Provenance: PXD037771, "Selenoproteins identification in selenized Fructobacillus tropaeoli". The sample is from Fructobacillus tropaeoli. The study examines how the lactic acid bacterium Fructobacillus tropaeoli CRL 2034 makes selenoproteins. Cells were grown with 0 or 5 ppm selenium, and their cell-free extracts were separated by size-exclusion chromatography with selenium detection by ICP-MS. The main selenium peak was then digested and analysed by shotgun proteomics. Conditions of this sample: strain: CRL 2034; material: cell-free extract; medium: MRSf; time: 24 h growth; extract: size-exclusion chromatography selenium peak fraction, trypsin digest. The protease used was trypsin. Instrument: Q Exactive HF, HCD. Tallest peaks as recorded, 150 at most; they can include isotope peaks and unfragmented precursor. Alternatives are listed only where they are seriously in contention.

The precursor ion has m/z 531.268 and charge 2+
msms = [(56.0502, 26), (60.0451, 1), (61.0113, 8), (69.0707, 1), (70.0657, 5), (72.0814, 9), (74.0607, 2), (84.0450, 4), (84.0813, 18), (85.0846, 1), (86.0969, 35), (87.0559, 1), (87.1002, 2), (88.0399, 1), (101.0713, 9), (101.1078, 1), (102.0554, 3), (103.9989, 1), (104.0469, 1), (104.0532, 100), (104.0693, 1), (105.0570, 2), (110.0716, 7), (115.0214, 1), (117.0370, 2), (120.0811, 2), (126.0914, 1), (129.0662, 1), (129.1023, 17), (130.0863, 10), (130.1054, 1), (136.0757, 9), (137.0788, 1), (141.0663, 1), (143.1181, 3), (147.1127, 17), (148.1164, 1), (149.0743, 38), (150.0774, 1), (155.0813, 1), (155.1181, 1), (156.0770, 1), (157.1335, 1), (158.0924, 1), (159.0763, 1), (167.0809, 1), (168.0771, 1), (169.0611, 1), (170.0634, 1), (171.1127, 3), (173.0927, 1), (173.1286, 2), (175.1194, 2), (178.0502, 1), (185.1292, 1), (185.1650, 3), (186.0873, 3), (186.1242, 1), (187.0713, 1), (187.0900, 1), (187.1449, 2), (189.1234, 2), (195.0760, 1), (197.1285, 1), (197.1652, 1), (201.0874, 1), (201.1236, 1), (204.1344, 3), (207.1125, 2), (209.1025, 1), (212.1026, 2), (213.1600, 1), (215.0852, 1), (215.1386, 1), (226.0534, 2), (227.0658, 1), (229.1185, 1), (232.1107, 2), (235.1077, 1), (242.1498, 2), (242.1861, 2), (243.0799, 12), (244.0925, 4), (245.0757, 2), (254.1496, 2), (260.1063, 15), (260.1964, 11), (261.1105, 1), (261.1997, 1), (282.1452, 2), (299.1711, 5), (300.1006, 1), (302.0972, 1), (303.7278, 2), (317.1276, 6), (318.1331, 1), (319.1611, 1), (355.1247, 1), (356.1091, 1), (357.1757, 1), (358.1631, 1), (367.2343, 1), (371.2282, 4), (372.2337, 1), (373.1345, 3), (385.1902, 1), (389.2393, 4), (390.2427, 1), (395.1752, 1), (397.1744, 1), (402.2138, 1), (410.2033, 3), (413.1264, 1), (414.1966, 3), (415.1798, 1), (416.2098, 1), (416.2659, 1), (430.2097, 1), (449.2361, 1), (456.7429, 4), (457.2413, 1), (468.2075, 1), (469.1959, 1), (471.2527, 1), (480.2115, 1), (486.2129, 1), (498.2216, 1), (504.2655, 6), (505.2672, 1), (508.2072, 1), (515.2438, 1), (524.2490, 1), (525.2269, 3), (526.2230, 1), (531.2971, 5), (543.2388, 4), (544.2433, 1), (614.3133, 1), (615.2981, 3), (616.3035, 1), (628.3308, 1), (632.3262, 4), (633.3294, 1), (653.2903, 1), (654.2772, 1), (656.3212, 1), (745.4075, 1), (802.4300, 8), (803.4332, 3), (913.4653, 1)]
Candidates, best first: {"MQGLQDEIK": "99%"}
Calculated monoisotopic mass: 1060.5223 Da; Share of listed intensity explained: 63%; Cleavages seen: 7 of 8; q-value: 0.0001; Precursor neutral mass: 1060.521 Da; Residues the ladder does not order: M1-Q2
Fragment assignments:
| m/z | ion |
|---|---|
| 147.11 | y1 +K |
| 260.20 | y2 +I |
| 389.24 | y3 +E |
| 504.27 | y4 +D |
| 632.33 | y5 +Q |
| 745.41 | y6 +L |
| 802.43 | y7 +G |
| 260.11 | b2 +MQ |
| 317.13 | b3 +G |
| 430.21 | b4 +L |
| 129.10 | y1-H2O |
| 130.09 | y1-NH3 |
| 242.19 | y2-H2O |
| 371.23 | y3-H2O |
| 614.31 | y5-H2O |
| 615.30 | y5-NH3 |
| 913.47 | y8-NH3 |
| 456.74 | y8-H2O 2+ |
| 243.08 | b2-NH3 |
| 300.10 | b3-NH3 |
| 232.11 | a2 |
| 402.21 | a4 |
| 143.12 | internal GL-CO |
| 158.09 | internal QG-CO |
| 171.11 | internal GL |
| 186.09 | internal QG |
| 227.07 | internal DE-H2O |
| 242.15 | internal LQ |
| 244.09 | internal QD |
| 245.08 | internal DE |
| 299.17 | internal QGL |
| 355.12 | internal QDE-H2O |
| 357.18 | internal LQD |
| 358.16 | internal DEI |
| 373.13 | internal QDE |
| 414.20 | internal GLQD |
| 84.05 | immonium E-H2O |
| 84.08 | immonium K-NH3 |
| 86.10 | immonium L/I |
| 88.04 | immonium D |
| 101.07 | immonium Q |
| 101.11 | immonium K |
| 102.06 | immonium E |
| 104.05 | immonium M |
| 85.08 | immonium K-NH3 M+1 |
| 87.10 | immonium L/I M+1 |
| 105.06 | immonium M M+1 |
| 130.11 | y1-H2O M+1 |
| 148.12 | y1 M+1 |
| 187.09 | internal QG M+1 |
| 261.11 | b2 M+1 |
| 261.20 | y2 M+1 |
| 318.13 | b3 M+1 |
| 372.23 | y3-H2O M+1 |
| 390.24 | y3 M+1 |
| 457.24 | y8-H2O 2+ M+1 |
| 505.27 | y4 M+1 |
| 616.30 | y5-NH3 M+1 |
| 633.33 | y5 M+1 |
| 803.43 | y7 M+1 |